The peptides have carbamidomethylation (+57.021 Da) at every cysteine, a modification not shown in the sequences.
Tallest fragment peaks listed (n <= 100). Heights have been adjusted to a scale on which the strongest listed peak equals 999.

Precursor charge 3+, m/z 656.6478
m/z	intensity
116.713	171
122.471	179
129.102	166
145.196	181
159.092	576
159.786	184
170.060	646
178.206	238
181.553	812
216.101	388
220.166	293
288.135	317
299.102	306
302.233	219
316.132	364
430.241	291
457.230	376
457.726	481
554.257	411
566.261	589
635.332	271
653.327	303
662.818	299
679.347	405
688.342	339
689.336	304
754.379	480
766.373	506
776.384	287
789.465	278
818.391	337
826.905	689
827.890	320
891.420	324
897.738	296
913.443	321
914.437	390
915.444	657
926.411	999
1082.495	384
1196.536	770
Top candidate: WETNIKNGVCSLEFDR - high, 99%
Chemical formula: C85H130N24O28S
Calculated monoisotopic mass: 1966.9207 Da
Precursor mass error: +0.4 ppm
Bond coverage: 10 of 15
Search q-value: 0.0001
Protein match: Dynein axonemal assembly factor 10 (DNAAF10, Q96MX6)
Precursor neutral mass: 1966.922 Da
Order not shown by the fragments: N4-I5, G8-V9, E13-R16
Matched peaks:
m/z 566.26: y4
m/z 679.35: y5
m/z 766.37: y6
m/z 926.41: y7
m/z 1082.50: y9
m/z 1196.54: y10
m/z 662.82: y11++
m/z 776.38: y13++
m/z 826.91: y14++
m/z 891.42: y15++
m/z 316.13: b2
m/z 818.39: y14-NH3++
m/z 754.38: b6-H2O
m/z 288.14: a2
m/z 159.09: imm W

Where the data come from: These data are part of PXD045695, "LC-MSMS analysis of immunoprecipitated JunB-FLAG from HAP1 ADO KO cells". Organism of origin: Homo sapiens. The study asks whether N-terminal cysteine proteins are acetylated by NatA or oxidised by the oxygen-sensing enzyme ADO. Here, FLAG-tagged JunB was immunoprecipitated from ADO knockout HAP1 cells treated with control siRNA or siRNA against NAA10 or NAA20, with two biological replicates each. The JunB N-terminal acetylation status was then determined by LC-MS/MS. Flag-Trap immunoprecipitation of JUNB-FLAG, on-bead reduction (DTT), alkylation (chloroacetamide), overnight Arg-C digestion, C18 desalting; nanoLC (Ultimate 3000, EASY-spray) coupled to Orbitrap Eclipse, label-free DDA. Conditions of this sample: strain: HAP1; material: cells; genotype: ADO knockout, transfected with JUNB-FLAG plasmid; health: chronic myelogenous leukemia derived cell line; treatment: non-targeting control siRNA; dose: 25 nM siRNA; medium: IMDM; extract: JUNB-FLAG immunoprecipitation (Flag-Trap), Arg-C digest. Setup: Orbitrap Eclipse, HCD.